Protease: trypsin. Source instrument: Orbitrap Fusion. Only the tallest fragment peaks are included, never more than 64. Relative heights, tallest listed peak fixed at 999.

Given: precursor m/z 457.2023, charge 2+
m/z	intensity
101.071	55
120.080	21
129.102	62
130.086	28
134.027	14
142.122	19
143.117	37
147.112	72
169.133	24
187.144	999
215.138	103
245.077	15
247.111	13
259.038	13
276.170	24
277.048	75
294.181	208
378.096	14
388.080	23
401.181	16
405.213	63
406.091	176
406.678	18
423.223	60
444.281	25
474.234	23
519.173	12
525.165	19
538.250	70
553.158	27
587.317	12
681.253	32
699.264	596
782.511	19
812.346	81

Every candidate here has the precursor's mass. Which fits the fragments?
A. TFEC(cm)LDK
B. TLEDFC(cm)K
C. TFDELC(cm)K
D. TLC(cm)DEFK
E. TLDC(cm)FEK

Select D (TLC(cm)DEFK).

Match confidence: 0.99
Matched peaks: imm F at 120.08, y1-H2O at 129.10, y1-NH3 at 130.09, y1 at 147.11, a2 at 187.14, b2 at 215.14, internal DE at 245.08, y2-H2O at 276.17, internal C(cm)D at 277.05, y2 at 294.18, internal C(cm)DE-H2O at 388.08, y3-H2O at 405.21, internal C(cm)DE at 406.09, y6(2+) at 406.68, y3 at 423.22, internal LC(cm)DE at 519.17, y4 at 538.25, internal C(cm)DEF at 553.16, y5-H2O at 681.25, y5 at 699.26, y6 at 812.35